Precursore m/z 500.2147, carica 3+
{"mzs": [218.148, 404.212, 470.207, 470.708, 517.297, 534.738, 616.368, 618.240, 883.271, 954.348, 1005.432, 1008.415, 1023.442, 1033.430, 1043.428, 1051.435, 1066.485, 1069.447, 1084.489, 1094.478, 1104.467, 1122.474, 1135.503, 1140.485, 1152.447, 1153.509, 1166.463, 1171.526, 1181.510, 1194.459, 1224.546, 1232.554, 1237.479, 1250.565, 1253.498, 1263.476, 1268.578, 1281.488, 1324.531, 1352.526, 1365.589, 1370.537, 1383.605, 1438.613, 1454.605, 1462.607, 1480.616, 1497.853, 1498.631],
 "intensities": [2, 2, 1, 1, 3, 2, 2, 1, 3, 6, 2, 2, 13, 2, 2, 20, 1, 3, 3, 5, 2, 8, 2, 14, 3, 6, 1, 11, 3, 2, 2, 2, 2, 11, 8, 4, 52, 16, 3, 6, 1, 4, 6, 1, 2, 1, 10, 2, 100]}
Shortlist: no peptide assigned

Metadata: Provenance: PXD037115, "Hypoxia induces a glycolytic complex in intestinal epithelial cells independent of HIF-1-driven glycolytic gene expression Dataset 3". Derived from Homo sapiens. Recorded for this sample: strain: Caco-2; material: cells. Protease: trypsin. The mass spectrometer was Q Exactive. Note that fragments of known charge are reported as if singly charged.